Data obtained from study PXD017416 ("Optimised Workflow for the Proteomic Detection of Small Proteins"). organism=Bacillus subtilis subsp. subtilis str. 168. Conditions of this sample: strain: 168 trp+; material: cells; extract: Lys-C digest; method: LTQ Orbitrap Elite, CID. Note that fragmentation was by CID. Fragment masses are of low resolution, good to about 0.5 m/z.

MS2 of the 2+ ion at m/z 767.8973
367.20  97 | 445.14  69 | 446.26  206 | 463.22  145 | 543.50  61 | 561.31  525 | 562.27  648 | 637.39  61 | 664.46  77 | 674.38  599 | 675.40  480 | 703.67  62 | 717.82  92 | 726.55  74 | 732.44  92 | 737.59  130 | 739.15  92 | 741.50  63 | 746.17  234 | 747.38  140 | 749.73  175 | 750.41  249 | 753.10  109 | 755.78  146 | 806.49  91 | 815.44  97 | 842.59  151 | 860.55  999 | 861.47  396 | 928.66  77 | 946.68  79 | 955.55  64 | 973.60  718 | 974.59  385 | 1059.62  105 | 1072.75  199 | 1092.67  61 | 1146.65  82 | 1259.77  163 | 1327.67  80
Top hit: [+43.0058]-GFSQVLWLDGIEK [probable, 90%]
Modified residues: carbamylation on the N-terminus
Formula: C71H107N17O21
Monoisotopic mass: 1533.7827 Da
Bonds covered: 8 of 12
Protein match: Branched-chain-amino-acid aminotransferase 2 (ilvK, P39576)
Species: Bacillus subtilis
Order not shown by the fragments: F2-Q4, D9-G10, E12-K13
Annotated peaks: 445.14: b4-H2O; 446.26: y4 or b4-NH3; 463.22: b4; 561.31: y5; 562.27: b5; 674.38: y6; 717.82: y12++; 860.55: y7; 946.68: a8; 955.55: y8-H2O; 973.60: y8; 1072.75: y9; 1146.65: b10; 1259.77: b11